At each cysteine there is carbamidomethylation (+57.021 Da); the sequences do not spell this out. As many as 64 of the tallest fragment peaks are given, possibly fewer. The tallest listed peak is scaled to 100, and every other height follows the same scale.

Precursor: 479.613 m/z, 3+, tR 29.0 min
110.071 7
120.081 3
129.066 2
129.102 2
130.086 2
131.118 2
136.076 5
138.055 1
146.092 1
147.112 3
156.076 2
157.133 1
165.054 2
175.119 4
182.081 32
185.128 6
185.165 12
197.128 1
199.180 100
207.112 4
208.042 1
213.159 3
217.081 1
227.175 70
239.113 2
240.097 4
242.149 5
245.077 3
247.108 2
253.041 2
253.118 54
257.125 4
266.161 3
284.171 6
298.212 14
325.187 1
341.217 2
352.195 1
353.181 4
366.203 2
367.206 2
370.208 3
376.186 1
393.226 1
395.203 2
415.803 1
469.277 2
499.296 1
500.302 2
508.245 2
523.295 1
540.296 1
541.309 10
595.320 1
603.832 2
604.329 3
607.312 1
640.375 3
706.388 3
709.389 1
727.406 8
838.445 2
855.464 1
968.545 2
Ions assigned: 147.11 [y1], 284.17 [y2], 541.31 [y5], 640.38 [y6], 727.41 [y7], 855.46 [y8], 968.55 [y9], 213.16 [b2], 341.22 [b3], 469.28 [b4], 129.10 [y1-H2O], 130.09 [y1-NH3], 266.16 [y2-H2O], 523.30 [y5-H2O], 709.39 [y7-H2O], 838.45 [y8-NH3], 540.30 [y10-NH3 2+], 603.83 [y11-H2O 2+], 604.33 [y11-NH3 2+], 185.17 [a2], 110.07 [imm H]
Sequence: VLQQLQSVGSLHK
Conf.: near certain, 99%
Modified residues: none
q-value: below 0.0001
Precursor neutral mass: 1435.817 Da
Residues the ladder does not order: V1-L2, G9-L11

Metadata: Proteins were cut into peptides with trypsin. The peptide ions were fragmented by HCD; the mass spectrometer was Q Exactive.